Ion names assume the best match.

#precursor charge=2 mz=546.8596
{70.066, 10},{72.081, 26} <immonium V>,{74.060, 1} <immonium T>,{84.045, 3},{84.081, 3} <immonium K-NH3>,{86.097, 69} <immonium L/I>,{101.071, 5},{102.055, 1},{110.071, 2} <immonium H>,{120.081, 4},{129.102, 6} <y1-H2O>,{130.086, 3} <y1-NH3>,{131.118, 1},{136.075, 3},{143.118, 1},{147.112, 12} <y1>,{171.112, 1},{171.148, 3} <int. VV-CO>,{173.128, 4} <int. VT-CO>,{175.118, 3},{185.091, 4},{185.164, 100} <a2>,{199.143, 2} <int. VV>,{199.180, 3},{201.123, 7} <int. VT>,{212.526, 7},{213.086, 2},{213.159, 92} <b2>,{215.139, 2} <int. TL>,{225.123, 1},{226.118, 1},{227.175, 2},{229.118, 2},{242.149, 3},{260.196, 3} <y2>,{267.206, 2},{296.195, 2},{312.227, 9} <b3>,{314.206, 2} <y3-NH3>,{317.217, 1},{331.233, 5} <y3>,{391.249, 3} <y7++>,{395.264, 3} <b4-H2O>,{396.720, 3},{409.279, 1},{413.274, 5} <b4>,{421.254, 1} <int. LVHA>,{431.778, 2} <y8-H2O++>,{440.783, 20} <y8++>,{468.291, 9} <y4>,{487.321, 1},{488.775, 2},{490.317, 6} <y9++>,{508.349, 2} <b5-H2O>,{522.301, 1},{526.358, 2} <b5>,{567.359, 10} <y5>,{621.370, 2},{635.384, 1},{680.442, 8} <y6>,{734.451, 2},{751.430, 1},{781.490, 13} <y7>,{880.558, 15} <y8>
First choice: IVVTLVHALK, 99%
Theoretical neutral mass: 1091.7067 Da | Precursor mass error: -1.8 ppm | Protein match: acetyl-CoA C-acetyltransferase (CNAG_02918, J9VME3) | Protein positions: 373-382 | Order not fixed by the main ion series: none

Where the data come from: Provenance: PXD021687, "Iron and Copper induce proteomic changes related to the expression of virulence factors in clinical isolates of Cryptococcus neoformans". Material from Cryptococcus neoformans VNI was analysed. Conditions of this sample: strain: clinical isolate 2807 (VNI); material: cytoplasmic protein extract of yeast cells; medium: minimal medium. The sample was digested using trypsin. Run on Q Exactive HF.